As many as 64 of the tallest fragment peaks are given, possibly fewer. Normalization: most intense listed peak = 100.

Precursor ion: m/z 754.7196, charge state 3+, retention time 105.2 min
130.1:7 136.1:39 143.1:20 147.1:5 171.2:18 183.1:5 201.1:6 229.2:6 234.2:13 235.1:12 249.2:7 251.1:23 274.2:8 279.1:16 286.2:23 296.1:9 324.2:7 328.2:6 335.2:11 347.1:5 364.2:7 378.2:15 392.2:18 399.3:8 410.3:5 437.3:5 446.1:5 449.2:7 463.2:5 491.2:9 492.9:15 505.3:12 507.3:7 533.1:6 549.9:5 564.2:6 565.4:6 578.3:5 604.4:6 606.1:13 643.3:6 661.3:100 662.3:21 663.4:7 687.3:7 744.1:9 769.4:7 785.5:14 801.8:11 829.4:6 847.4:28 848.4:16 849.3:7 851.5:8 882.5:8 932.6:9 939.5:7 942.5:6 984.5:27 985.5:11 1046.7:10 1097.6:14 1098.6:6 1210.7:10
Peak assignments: y1+ +K = 147.1; y2+ +S = 234.2; y3+ +T = 335.2; y5+ +GD = 507.3; y6+ +G = 564.2; y7+ +P = 661.3; y8+ +W = 847.4; y9+ +H = 984.5; y9++ = 492.9; y10+ +I = 1097.6; y11+ +L = 1210.7; y11++ = 606.1; y12++ +Y = 687.3; y13++ +L = 744.1; y16++ +YVD = 932.6; y18++ +LD = 1046.7; b2+ +LG = 171.2; b4+ +LD = 399.3; y1-NH3+ = 130.1; y8-H2O+ = 829.4; a2+ = 143.1; y14++ or b13++ = 801.8; immonium Y = 136.1; y7+ M+1 = 662.3; y8+ M+1 = 848.4; y9+ M+1 = 985.5; y10+ M+1 = 1098.6
Putative IDs: {"LGLDYVDLYLIHWPGGDTSK": 0.98}
PTMs: none
Chemical formula: C106H156N24O31
Calculated monoisotopic mass: 2261.1368 Da
Backbone bonds with an ion: 14 of 19
Protein: Aldo-keto reductase MSMEG_2407/MSMEI_2346 (MSMEG_2407, A0QV09)
Protein positions: 105-124
Taxon: Mycolicibacterium smegmatis

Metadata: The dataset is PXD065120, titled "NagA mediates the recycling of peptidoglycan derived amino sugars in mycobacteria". The sample analysed here came from Mycolicibacterium smegmatis. Proteolytic enzyme: trypsin. The spectra were recorded on Orbitrap Fusion. Fragment tolerance: 0.5 m/z.